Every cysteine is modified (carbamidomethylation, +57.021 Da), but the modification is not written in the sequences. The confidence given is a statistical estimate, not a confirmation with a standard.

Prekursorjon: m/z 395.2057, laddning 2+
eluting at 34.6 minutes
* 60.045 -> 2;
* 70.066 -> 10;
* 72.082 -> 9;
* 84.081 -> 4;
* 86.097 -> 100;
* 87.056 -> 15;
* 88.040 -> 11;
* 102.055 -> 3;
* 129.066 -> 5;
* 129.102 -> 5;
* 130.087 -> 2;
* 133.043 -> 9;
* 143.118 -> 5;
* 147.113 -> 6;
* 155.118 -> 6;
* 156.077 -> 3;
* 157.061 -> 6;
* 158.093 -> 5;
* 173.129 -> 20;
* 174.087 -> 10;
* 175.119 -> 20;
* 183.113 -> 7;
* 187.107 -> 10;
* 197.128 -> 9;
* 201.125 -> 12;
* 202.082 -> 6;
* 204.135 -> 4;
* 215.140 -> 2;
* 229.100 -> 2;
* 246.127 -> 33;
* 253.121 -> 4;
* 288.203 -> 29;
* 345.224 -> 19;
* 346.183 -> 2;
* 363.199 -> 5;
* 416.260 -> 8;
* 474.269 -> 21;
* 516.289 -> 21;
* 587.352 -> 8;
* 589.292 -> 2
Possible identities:
1. CLGLNGR (confidence 90%)
Modifications: only the fixed ones; Elemental formula: C31H56N12O10S; Precursor error: +0.7 ppm; Intensity explained: 44%; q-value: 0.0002; Protein: Fatty acid synthase (FASN1, B7Z001); Position in protein: 1788-1794; Observed mass: 788.397 Da
Identified fragments: 86.097 -> imm(L/I); 246.127 -> a2; 516.289 -> y5; 175.119 -> y1; 87.056 -> imm(N); 133.043 -> a1; 158.093 -> y1-NH3; 346.183 -> y3

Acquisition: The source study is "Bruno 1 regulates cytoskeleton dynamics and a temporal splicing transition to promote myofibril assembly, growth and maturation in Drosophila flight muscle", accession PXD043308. Taxon: Drosophila melanogaster. Experimental condition: material: flight muscle. enzyme=trypsin. Instrument: Q Exactive HF (fragmentation by HCD).